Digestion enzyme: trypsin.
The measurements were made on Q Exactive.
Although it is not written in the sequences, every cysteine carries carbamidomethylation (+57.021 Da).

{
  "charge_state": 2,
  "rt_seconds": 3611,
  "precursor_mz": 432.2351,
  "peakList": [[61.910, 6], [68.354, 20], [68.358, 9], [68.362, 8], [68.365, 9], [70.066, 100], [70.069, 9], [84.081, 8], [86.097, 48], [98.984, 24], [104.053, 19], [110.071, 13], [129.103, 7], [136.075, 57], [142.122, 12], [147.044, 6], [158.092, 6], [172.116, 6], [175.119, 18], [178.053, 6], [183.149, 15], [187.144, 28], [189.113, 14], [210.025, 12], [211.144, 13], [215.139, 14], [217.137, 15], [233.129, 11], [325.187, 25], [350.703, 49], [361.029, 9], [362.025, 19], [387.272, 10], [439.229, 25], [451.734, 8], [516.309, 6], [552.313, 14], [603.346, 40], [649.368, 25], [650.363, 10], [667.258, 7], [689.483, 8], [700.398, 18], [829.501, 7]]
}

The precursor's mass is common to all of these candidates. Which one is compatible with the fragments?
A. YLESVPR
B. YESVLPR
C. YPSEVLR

C (YPSEVLR). Totals of matched b and y ions: 3 for A, 3 for B and 6 for C.

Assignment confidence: very strong
Peak labels: 70.066 = Imm-P, 86.097 = Imm-L/I, 136.075 = Imm-Y, 158.092 = y1-NH3, 175.119 = y1, 233.129 = a2, 350.703 = y6 2+, 387.272 = y3, 516.309 = y4, 603.346 = y5, 700.398 = y6